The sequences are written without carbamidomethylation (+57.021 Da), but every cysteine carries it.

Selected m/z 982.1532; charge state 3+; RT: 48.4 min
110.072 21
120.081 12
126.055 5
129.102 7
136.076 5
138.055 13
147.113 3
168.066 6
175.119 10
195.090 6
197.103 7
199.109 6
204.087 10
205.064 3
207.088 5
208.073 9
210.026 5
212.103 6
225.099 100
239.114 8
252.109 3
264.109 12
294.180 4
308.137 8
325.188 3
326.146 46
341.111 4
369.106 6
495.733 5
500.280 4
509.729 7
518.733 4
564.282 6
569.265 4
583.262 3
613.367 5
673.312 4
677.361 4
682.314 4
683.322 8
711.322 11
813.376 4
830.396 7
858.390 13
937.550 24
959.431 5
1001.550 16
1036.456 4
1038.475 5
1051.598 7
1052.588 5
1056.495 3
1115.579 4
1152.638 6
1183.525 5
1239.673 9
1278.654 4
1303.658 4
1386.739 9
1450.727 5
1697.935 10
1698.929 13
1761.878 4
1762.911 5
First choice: SHTPFSQGGHFPTIFSTNPNLLLM(ox)ER [probable, 90%]
Mods: oxidation on M24
Monoisotopic mass: 2943.4338 Da
Backbone bonds with an ion: 12 of 25
Species: Homo sapiens
Assigned peaks:
110.072	imm. H
120.081	imm. F
175.119	y1
197.103	a2
199.109	int(TP)
207.088	b2-H2O
212.103	b4(2+)
225.099	b2
239.114	int(HT)
252.109	int(GGH)
308.137	b3-H2O
325.188	int(PNL)
326.146	b3
500.280	y4-CH4SO
509.729	b10-H2O(2+)
518.733	b10(2+)
564.282	y4
583.262	b11-H2O(2+)
613.367	y5-CH4SO
677.361	y5
682.314	b13-H2O(2+)
937.550	y8-CH4SO
1001.550	y8
1036.456	b10
1115.579	y9
1152.638	y10-CH4SO
1183.525	b11
1239.673	y11-CH4SO
1303.658	y11
1386.739	y12-CH4SO
1450.727	y12

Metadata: Organism: Homo sapiens. Sample conditions: material: ejaculated spermatozoa. The sample was digested using trypsin. Fragmented using HCD.